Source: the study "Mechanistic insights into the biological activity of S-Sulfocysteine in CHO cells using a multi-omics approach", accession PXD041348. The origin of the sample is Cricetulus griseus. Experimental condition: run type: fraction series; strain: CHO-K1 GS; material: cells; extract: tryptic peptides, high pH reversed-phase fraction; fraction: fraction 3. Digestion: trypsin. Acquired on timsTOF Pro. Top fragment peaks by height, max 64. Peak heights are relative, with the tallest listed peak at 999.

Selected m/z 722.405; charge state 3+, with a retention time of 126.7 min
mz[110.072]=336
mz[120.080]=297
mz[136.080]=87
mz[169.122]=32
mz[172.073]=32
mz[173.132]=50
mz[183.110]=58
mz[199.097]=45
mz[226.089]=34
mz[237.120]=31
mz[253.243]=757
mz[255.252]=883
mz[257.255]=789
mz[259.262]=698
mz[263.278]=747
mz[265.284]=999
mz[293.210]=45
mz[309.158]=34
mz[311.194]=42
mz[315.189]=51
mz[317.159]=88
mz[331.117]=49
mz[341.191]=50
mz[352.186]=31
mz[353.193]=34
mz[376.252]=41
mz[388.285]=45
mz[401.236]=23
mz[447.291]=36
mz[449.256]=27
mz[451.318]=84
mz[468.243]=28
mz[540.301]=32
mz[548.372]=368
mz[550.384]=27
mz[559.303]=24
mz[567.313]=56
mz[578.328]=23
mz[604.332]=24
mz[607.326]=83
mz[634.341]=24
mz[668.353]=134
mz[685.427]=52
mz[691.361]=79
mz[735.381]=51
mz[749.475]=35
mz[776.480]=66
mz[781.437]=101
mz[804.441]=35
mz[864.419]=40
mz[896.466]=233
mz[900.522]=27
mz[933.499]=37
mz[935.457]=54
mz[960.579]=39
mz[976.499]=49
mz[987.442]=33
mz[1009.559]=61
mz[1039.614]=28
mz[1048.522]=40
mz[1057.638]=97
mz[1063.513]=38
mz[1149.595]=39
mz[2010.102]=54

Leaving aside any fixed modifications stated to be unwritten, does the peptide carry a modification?
Yes, the peptide carries a TMTpro tag on the N-terminus and a TMTpro tag on K14.

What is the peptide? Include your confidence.
[+304.2071]-FDTIDLSAVDVHPK[+304.2071] (confidence 99%)

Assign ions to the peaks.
{"110.072": "H immonium", "120.080": "F immonium", "451.318": "y1", "548.372": "y2", "567.313": "b2", "668.353": "b3", "685.427": "y3", "781.437": "b4", "896.466": "b5", "1009.559": "b6", "1149.595": "b8-H2O"}

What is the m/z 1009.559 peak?
m/z 1009.559, ion b6, the first 6 residues (FDTIDL), charge 1+.

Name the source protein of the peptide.
Procollagen-lysine,2-oxoglutarate 5-dioxygenase 2 (Plod2, A0A8C2N5H0), residues 289 to 302 (shared; other genes: 2).